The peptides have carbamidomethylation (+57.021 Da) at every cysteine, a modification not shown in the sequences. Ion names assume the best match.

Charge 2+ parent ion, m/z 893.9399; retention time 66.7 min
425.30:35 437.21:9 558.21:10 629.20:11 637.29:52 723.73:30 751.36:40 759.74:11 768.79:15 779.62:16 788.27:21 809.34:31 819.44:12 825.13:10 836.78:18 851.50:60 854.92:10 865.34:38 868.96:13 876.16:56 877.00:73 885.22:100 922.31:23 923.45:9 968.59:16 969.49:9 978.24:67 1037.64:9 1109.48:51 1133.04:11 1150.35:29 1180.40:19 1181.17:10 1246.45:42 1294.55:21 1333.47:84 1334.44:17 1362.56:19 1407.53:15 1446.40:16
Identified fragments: 425.30 is y3, 637.29 is y5, 751.36 is y6, 865.34 is y7, 978.24 is y8, 1109.48 is y9, 1246.45 is y10, 1333.47 is y11, 1446.40 is y12, 723.73 is y12^2+, 788.27 is y13^2+, 836.78 is y14^2+, 809.34 is b7, 922.31 is b8, 1150.35 is b10, 1362.56 is b12, 437.21 is b4-NH3, 885.22 is p-H2O^2+, 923.45 is b8 isotope, 1334.44 is y11 isotope
Ranking:
#1 NPEISHMLNNPDIMR(+6) (confidence 99%)
Modified residues: a heavy SILAC label on R15
Chemical formula: C68[13C]6H121N23O24S2
Cleavages seen: 11 of 14
Organism: Mus musculus
Observed mass: 1785.865 Da

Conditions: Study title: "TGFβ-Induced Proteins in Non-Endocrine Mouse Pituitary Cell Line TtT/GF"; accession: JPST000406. In terms of species, the sample is from Mus musculus. Conditions of this sample: strain: TtT/GF; material: cultured cells; silac mix: vehicle (light) and SB431542 TGFβ receptor I inhibitor (heavy); fraction: fraction 7. Enzymatic digestion was performed using trypsin. The measurements were made on LTQ Orbitrap. Fragments were measured at unit resolution, so match them within 0.5 m/z.